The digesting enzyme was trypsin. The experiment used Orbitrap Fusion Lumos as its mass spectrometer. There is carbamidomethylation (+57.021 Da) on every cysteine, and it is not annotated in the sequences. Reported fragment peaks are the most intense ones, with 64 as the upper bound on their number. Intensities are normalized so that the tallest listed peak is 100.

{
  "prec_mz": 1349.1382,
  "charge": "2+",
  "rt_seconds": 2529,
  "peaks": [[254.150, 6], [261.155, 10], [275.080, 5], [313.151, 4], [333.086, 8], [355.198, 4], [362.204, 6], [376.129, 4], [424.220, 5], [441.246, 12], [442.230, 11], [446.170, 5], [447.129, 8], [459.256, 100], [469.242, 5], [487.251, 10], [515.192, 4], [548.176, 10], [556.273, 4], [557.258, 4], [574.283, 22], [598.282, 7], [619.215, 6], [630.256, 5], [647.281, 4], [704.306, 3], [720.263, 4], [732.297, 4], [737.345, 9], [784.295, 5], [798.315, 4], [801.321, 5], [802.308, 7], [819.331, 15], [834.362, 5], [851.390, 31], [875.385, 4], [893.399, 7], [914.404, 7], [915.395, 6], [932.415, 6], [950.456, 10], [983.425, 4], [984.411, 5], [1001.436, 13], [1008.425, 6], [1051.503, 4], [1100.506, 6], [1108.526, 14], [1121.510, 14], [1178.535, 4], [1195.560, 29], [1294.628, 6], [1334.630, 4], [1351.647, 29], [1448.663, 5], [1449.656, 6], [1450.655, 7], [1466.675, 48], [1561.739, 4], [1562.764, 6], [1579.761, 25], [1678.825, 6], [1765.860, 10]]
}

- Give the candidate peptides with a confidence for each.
  VTATNCGDLSVIN[Deamidated]GVSGTVNYDPTNK
Confidence: 0.99

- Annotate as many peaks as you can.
  y(2) at 261.155 | y(3) at 362.204 | y(4) at 459.256 | y(5) at 574.283 | y(6) at 737.345 | y(7) at 851.390 | y(8) at 950.456 | y(9) at 1051.503 | y(10) at 1108.526 | y(11) at 1195.560 | y(12) at 1294.628 | y(13) at 1351.647 | y(14) at 1466.675 | y(15) at 1579.761 | y(16) at 1678.825 | y(17) at 1765.860 | b(5) at 487.251 | b(6) at 647.281 | b(7) at 704.306 | b(8) at 819.331 | b(9) at 932.415 | y(4)-H2O at 441.246 | y(4)-NH3 at 442.230 | y(5)-H2O at 556.273 | y(5)-NH3 at 557.258 | y(7)-NH3 at 834.362 | y(11)-NH3 at 1178.535 | y(13)-NH3 at 1334.630 | y(14)-H2O at 1448.663 | y(14)-NH3 at 1449.656 | y(15)-H2O at 1561.739 | b(3)-H2O at 254.150 | b(4)-H2O at 355.198 | b(5)-H2O at 469.242 | b(6)-NH3 at 630.256 | b(8)-H2O at 801.321 | b(8)-NH3 at 802.308 | b(9)-H2O at 914.404 | b(9)-NH3 at 915.395 | b(10)-H2O at 1001.436 | b(11)-H2O at 1100.506 | internal NC at 275.080 | internal PTN at 313.151 | internal CGD at 333.086 | internal TNC at 376.129 | internal CGDL at 446.170 | internal NCGD at 447.129 | y(14)-NH3 iso1 at 1450.655

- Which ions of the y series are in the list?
  y2, y3, y4, y5, y6, y7, y8, y9, y10, y11, y12, y13, y14, y15, y16 and y17.

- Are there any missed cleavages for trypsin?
  No missed cleavages.

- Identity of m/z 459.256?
  mz=459.256; ion=y(4); description=the last 4 residues (PTNK), charge 1+